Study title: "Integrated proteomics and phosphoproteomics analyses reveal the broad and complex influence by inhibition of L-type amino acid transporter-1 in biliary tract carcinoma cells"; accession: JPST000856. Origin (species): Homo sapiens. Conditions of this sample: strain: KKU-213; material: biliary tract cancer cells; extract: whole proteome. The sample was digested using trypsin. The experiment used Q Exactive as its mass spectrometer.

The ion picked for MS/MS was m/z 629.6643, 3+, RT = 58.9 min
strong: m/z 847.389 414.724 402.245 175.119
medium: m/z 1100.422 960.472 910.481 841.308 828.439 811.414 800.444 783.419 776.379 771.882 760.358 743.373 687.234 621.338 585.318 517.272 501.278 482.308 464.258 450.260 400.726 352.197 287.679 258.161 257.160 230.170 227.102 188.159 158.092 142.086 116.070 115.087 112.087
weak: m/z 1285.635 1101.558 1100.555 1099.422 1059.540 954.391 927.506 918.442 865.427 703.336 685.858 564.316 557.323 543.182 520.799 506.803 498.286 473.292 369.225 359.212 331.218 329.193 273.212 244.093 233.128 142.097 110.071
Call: (+229.16)-ERSPEVLSGGEDGAVR, 99%
Mods: a TMT 6/10/11-plex tag on the N-terminus
Calculated monoisotopic mass: 1885.9697 Da
Precursor mass error: +0.7 ppm
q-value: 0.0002
Protein match: THO complex subunit 6 (THOC6, Q86W42)
Protein positions: 178-193
Organism: Homo sapiens
Neutral mass: 1885.971 Da
Stretches of unproven order: P4-E5, A14-V15
Peak assignments: y1 = 175.12, y4 = 402.25, y5 = 517.27, y7 = 703.34, y8 = 760.36, y9 = 847.39, y10 = 960.47, y11 = 1059.54, y13 = 1285.64, b1 = 359.21, b2^2+ = 258.16, b5 = 828.44, b5^2+ = 414.72, b6 = 927.51, b6^2+ = 464.26, b7^2+ = 520.80, b8^2+ = 564.32, b10^2+ = 621.34, b11^2+ = 685.86, b12^2+ = 743.37, b13^2+ = 771.88, y1-NH3 = 158.09, y2-NH3 = 257.16, b2-NH3 = 498.29, b3-NH3 = 585.32, b5-NH3 = 811.41, b6-NH3 = 910.48, a1 = 331.22, a5 = 800.44, internal PE = 227.10, internal GGE = 244.09, immonium R-NH3 = 112.09, whole tag = 230.17